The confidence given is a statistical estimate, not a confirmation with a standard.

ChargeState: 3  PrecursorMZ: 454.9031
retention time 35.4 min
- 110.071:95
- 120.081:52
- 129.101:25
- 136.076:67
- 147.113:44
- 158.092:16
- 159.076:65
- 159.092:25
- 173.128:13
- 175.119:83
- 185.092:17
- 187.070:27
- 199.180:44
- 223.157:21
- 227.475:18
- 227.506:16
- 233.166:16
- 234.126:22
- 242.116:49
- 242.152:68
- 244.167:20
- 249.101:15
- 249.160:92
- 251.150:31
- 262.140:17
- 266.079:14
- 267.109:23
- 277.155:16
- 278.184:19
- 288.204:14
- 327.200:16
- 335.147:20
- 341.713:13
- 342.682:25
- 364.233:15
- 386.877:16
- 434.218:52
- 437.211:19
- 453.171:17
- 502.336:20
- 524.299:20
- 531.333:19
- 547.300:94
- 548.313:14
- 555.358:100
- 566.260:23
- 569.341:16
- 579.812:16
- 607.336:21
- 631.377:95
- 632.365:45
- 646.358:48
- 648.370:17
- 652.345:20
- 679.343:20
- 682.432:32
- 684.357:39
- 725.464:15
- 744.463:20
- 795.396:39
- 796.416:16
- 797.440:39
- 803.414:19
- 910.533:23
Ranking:
1) DAEHLLHLVC[Carbamidomethyl]R (99%)
Calculated mass: 1361.6874 Da; Precursor mass error: +0.0 ppm; Intensity explained: 33%; From protein: Gamma-interferon-inducible lysosomal thiol reductase (IFI30, A6QPN6); Location: 211-221; Order taken from the database: D1-A2
Ions assigned:
110.071 imm. H
547.300 y4
175.119 y1
159.076 a2
434.218 y3
684.357 y5
797.440 y6
187.070 b2
342.682 y5++
910.533 y7
566.260 b5
679.343 b6
335.147 y2
524.299 y8++
453.171 b4
579.812 y9-H2O++
158.092 y1-NH3
364.233 int HLL

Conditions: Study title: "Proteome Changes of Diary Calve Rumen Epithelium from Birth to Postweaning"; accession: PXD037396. This one is from Bos taurus. The sample: strain: Holstein; material: rumen epithelium. Digestion of the proteins employed trypsin. Fragmentation by HCD; spectra measured on Q Exactive HF.